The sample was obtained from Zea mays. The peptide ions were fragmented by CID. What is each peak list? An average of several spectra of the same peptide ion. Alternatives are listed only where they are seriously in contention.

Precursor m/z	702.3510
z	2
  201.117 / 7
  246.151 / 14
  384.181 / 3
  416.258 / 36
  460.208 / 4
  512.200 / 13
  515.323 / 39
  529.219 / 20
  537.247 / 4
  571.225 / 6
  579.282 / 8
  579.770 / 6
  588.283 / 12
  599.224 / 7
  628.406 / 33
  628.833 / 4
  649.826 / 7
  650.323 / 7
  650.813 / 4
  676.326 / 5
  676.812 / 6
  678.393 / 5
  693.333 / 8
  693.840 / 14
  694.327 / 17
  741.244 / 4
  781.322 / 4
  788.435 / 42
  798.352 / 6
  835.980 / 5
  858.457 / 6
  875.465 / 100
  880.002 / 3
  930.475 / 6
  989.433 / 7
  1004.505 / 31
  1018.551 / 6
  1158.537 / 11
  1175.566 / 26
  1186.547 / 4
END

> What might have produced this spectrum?
DLGNESC[Carbamidomethyl]IVAVAR (near certain, 99%)

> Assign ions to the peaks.
875.465,y8
788.435,y7
515.323,y5
416.258,y4
628.406,y6
1004.505,y9
1175.566,y11
529.219,b5
246.151,y2
588.283,y11^2
1158.537,b11
579.282,y11-18^2
693.333,parent-18^2
599.224,b6-17
579.770,y11-17^2

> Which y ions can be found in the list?
y2, y4, y5, y6, y7, y8, y9 and y11.

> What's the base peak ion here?
The peak at m/z 875.465 is y8: the last 8 residues (SCIVAVAR), charge 1+.

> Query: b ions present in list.
b5 and b11.